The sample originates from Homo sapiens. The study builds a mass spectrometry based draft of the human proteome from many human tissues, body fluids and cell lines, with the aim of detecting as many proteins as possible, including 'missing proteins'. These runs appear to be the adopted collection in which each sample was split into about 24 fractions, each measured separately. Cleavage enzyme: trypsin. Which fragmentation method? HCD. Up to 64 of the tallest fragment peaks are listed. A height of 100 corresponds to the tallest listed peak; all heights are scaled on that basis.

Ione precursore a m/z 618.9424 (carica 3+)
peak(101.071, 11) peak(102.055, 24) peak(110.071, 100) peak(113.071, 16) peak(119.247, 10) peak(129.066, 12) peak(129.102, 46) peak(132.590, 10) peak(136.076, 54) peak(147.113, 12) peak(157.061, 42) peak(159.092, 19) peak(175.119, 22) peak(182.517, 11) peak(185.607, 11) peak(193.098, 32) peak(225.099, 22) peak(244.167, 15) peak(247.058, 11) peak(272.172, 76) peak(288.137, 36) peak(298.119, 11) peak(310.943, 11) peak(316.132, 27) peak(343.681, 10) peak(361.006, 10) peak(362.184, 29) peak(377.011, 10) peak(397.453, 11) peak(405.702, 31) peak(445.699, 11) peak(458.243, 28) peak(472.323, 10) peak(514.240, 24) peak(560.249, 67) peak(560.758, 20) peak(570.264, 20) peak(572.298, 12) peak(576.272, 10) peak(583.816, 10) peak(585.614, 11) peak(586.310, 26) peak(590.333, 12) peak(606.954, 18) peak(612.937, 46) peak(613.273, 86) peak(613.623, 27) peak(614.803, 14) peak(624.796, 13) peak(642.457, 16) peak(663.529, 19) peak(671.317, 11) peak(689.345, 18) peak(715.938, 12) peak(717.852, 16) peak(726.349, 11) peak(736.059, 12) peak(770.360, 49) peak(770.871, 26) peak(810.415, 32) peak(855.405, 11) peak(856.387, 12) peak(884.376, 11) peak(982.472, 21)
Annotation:
- y1, 175.12
- y2, 272.17
- y4, 458.24
- y5, 586.31
- y6^2, 362.18
- y7^2, 405.70
- y10^2, 560.25
- y13^2, 770.36
- b2, 316.13
- b2-18, 298.12
- b6-17, 856.39
- a1, 102.06
- a2, 288.14
- prec-18^3, 612.94
- prec-17^3, 613.27
- int(SH), 225.10
- imm(Q), 101.07
- imm(H), 110.07
- imm(Y), 136.08
- imm(W), 159.09
Candidate: EWYEKHGN[Deamidated]SHQGEPR
Certainty: high
Mods: deamidation on N8
Chemical formula: C80H111N25O27
Species: Homo sapiens
Order taken from the database: E1-W2, Y3-K5, H6-N8, G12-E13